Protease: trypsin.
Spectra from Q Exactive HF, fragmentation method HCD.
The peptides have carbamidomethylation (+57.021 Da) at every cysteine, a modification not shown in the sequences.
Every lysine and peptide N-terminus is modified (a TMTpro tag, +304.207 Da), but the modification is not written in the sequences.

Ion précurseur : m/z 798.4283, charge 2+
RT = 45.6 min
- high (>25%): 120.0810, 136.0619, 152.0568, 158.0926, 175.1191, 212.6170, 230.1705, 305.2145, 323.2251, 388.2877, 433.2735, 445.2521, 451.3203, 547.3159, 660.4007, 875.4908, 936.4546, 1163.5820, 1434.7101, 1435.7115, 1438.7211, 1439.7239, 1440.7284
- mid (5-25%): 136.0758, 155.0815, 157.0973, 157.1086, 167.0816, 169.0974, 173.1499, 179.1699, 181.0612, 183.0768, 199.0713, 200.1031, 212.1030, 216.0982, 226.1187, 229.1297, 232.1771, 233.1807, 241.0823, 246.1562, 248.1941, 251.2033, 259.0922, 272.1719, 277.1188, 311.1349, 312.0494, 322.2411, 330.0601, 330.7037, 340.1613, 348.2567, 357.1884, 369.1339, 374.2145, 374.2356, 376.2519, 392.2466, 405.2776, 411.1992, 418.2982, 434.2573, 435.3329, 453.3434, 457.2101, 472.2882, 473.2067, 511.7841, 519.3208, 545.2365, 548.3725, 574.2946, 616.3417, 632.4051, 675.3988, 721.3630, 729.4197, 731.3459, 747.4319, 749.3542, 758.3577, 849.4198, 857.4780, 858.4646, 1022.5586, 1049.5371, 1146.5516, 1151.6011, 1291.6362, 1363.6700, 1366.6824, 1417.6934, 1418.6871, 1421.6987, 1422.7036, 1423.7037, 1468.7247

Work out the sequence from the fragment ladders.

For precursor m/z 798.4283 and charge 2+: neutral mass 1594.842 Da.

y series, C-terminal residue first, counted from water plus a proton (19.018):
y1 175.1191: +156.1013 = R
y2 246.1562: +71.0371 = A
y3 374.2145: +128.0583 = Q
y4 445.2521: +71.0376 = A
y5 574.2946: +129.0425 = E
y6 721.3630: +147.0684 = F
y7 849.4198: +128.0568 = Q
y8 936.4546: +87.0348 = S
y9 1049.5371: +113.0825 = L/I
y10 1163.5820: +114.0449 = N
Gap from the last y ion to MH+: 432.27 = Q with the terminal +304.21

b series, N-terminal residue first, counted from a proton (1.007):
b1 433.2735: +432.2662 = Q with the terminal +304.21
b2 547.3159: +114.0424 = N
b3 660.4007: +113.0848 = L/I
b4 747.4319: +87.0312 = S
b5 875.4908: +128.0589 = Q
b6 1022.5586: +147.0678 = F
b7 1151.6011: +129.0425 = E

Matched peptide: QNLSQFEAQAR. Calculated mass: 1594.839 Da. The ladders do not distinguish L from I.

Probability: 99%
What each peak is: 120.0810 -> F immonium, 157.1086 -> y(1)-H2O, 158.0926 -> y(1)-NH3, 175.1191 -> y(1), 229.1297 -> y(2)-NH3, 246.1562 -> y(2), 305.2145 -> whole tag, 357.1884 -> y(3)-NH3, 374.2145 -> y(3), 405.2776 -> a(1), 433.2735 -> b(1), 445.2521 -> y(4), 519.3208 -> a(2), 547.3159 -> b(2), 574.2946 -> y(5), 632.4051 -> a(3), 660.4007 -> b(3), 721.3630 -> y(6), 729.4197 -> b(4)-H2O, 747.4319 -> b(4), 849.4198 -> y(7), 857.4780 -> b(5)-H2O, 858.4646 -> b(5)-NH3, 875.4908 -> b(5), 936.4546 -> y(8), 1022.5586 -> b(6), 1049.5371 -> y(9), 1146.5516 -> y(10)-NH3, 1151.6011 -> b(7), 1163.5820 -> y(10)